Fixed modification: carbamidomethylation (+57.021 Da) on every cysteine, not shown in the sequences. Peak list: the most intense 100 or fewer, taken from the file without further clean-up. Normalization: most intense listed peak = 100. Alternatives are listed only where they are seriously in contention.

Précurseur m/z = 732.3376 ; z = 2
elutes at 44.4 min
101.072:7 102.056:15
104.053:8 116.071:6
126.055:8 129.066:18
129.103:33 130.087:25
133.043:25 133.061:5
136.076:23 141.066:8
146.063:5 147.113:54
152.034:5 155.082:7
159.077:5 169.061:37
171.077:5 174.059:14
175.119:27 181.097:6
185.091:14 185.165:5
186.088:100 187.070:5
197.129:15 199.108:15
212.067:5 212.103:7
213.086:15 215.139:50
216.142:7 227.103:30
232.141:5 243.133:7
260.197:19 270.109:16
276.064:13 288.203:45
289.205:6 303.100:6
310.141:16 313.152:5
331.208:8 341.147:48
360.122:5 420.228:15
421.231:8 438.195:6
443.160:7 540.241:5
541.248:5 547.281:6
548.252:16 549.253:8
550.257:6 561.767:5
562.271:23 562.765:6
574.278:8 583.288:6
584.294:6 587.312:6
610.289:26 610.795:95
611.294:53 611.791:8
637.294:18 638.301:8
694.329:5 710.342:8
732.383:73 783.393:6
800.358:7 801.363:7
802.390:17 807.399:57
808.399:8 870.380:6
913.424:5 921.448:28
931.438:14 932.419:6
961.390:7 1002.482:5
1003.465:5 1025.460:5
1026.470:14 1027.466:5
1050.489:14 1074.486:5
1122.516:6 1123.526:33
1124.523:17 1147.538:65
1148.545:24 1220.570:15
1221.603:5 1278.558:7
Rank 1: GQMPENPYSEVGR
Confidence: 0.99
Alternatives: none
Modifications: none
Theoretical neutral mass: 1462.6511 Da
Mass error: +6.5 ppm
Intensity explained: 31%
Bonds covered: 10 of 12
From protein: SH3 and multiple ankyrin repeat domains 2 (SHANK2, A0ABI7W471)
Residues: 981-993
Protein's organism: Felis catus
Measured neutral mass: 1462.661 Da
Fragment annotation: 175.119 [y1]; 232.141 [y2]; 331.208 [y3]; 547.281 [y5]; 710.342 [y6]; 807.399 [y7]; 921.448 [y8]; 1050.489 [y9]; 1147.538 [y10]; 574.278 [y10(2+)]; 1278.558 [y11]; 186.088 [b2]; 169.061 [b2-NH3]; 341.147 [int. PEN]; 438.195 [int. PENP]; 101.072 [imm(Q)]; 102.056 [imm(E)]; 104.053 [imm(M)]; 136.076 [imm(Y)]; 808.399 [y7 isotope]; 1148.545 [y10 isotope]

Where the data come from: Taxonomy: Felis catus. Experimental condition: material: brain tissue; health: healthy. Proteins were cut into peptides with trypsin. Fragmentation was carried out by HCD, with Q Exactive HF as the instrument.